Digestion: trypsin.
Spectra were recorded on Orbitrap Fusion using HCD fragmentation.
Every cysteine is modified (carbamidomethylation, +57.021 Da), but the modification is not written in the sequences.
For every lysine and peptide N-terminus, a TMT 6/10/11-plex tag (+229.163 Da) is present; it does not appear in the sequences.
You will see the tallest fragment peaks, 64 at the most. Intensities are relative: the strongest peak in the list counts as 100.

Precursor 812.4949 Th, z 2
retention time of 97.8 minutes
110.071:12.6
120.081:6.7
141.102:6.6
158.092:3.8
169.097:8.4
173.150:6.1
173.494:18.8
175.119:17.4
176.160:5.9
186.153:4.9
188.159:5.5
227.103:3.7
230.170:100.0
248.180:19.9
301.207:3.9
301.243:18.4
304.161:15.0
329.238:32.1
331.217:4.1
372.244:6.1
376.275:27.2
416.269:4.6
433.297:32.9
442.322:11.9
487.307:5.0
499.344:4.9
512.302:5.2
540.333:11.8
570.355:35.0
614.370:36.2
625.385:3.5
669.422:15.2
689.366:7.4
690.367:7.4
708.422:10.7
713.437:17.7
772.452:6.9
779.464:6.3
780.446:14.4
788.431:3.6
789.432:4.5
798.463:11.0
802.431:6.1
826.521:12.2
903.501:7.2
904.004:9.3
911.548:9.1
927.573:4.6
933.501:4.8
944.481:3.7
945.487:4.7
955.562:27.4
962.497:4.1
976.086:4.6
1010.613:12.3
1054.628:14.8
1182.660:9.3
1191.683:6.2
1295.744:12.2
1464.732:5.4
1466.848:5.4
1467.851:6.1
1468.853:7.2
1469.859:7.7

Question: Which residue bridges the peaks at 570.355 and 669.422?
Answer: Gap: 99.067 | Match: valine (V) | Residue mass: 99.068

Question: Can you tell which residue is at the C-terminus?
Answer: Lysine, written K.

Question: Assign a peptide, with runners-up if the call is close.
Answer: VLGDVIEVHGK
Conf.: 0.99
Lower-ranked matches: none

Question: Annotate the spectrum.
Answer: 376.275 = y1 +K; 433.297 = y2 +G; 570.355 = y3 +H; 669.422 = y4 +V; 798.463 = y5 +E; 911.548 = y6 +I; 1010.613 = y7 +V; 1182.660 = y9 +GD; 1295.744 = y10 +L; 329.238 = b1 +V; 442.322 = b2 +L; 499.344 = b3 +G; 614.370 = b4 +D; 713.437 = b5 +V; 826.521 = b6 +I; 955.562 = b7 +E; 1054.628 = b8 +V; 1191.683 = b9 +H; 416.269 = y2-NH3; 780.446 = y5-H2O; 301.243 = a1; 927.573 = a7; 110.071 = H immonium; 230.170 = whole tag

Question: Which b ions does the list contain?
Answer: b1, b2, b3, b4, b5, b6, b7, b8 and b9.

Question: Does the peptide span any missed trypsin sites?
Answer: Missed cleavages: none.

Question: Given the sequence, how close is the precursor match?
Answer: Since the calculated m/z is 812.4953, the error works out to -0.5 ppm.

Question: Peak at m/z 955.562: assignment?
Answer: At m/z 955.562 the ion is b7, which denotes the first 7 residues (VLGDVIE), charge 1+.